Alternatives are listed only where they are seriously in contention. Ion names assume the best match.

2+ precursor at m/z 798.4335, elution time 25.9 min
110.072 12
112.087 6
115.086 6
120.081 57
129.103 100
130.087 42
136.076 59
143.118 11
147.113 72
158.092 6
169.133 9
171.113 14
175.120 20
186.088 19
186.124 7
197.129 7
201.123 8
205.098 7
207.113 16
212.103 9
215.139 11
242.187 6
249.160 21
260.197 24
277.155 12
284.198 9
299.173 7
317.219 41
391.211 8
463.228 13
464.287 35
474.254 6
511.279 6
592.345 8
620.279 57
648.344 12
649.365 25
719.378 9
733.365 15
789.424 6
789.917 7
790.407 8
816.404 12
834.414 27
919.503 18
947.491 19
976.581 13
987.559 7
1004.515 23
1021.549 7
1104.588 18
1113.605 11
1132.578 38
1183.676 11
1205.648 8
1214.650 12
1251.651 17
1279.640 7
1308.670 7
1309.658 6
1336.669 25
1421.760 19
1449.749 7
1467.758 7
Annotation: imm R-NH3 (112.09) | imm F (120.08) | y1-H2O (129.10) | y1-NH3 (130.09) | imm Y (136.08) | int(LG-CO) (143.12) | y1 (147.11) | int(GQ-CO) (158.09) | int(LG) (171.11) | int(GQ) (186.09) | int(IT-H2O) (197.13) | int(FG) (205.10) | a2 (207.11) | int(IT) (215.14) | y2-H2O (242.19) | y2 (260.20) | int(LGQ) (299.17) | y3 (317.22) | b3 (391.21) | y4 (464.29) | b9²⁺ (474.25) | y5 (592.35) | b6 (620.28) | y6 (649.37) | b7 (733.37) | p-H2O²⁺ (789.42) | p-NH3²⁺ (789.92) | b8-H2O (816.40) | b8 (834.41) | a9 (919.50) | b9 (947.49) | y9 (976.58) | b10 (1004.52) | a11 (1104.59) | b11 (1132.58) | y12 (1205.65) | a12 (1251.65) | b12 (1279.64) | a13 (1308.67) | b13 (1336.67) | a14 (1421.76) | b14 (1449.75)
Matches:
* AYRGGDITLGQFGLK (confident, 99%)
Modified residues: none | Theoretical neutral mass: 1594.8467 Da | Error: +3.6 ppm | Explained intensity: 81% | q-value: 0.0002 | From protein: Large ribosomal subunit protein uL16 (rplP, A0A0K2G9J2) | Protein positions: 21-35 | Precursor neutral mass: 1594.852 Da | Stretches of unproven order: A1-R3, G4-D6

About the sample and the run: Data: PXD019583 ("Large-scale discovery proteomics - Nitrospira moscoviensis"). The sample under study is from Nitrospira moscoviensis. The sample: strain: M-1; genome: NZ_CP011801.1; material: cells; medium: NOB mineral salts medium with nitrite; setting: membrane bioreactor, steady state; extract: membrane protein fraction (DDM solubilised). Peptides were generated by digestion with trypsin. The instrument used was Q Exactive.